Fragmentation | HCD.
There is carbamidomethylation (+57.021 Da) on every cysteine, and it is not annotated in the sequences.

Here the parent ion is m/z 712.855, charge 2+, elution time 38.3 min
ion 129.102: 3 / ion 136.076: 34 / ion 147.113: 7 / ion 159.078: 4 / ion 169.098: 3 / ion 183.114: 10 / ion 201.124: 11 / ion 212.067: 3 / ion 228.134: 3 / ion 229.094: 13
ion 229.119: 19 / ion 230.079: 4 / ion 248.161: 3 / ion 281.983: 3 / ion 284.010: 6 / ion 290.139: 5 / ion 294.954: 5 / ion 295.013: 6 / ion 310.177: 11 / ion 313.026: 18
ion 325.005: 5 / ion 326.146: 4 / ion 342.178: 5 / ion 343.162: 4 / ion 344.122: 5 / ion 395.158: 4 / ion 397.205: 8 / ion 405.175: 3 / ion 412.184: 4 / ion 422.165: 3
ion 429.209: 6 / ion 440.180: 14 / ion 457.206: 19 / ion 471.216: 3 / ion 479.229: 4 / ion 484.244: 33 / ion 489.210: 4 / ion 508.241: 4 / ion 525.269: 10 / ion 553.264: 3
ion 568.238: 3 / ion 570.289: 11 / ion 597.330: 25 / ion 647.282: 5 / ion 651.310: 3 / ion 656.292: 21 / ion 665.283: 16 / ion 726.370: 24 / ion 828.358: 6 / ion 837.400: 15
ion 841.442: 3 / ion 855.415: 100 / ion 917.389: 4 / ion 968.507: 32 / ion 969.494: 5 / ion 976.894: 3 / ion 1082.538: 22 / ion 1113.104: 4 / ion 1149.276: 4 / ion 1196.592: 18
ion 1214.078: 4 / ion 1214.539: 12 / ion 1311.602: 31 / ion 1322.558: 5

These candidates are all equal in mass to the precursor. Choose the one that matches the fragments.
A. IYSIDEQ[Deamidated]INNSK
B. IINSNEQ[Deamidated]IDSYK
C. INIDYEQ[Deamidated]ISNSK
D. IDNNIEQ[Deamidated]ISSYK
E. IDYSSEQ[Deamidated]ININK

Option D: IDNNIEQ[Deamidated]ISSYK. Matched fragment ions of the b and y series: 2 for A, 4 for B, 3 for C, 15 for D and 4 for E.

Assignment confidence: near certain
Fragment matches:
129.10 y1-18
136.08 immonium Y
147.11 y1
201.12 a2
228.13 int(NI)
229.09 int(NN)
229.12 b2
230.08 int(DN)
310.18 y2
342.18 int(NNI)
343.16 b3
344.12 int(DNN)
397.21 y3
429.21 a4
440.18 b4-17
457.21 b4
484.24 y4
553.26 b5-17
570.29 b5
597.33 y5
726.37 y6
837.40 y7-18
855.42 y7
968.51 y8
1082.54 y9
1196.59 y10
1311.60 y11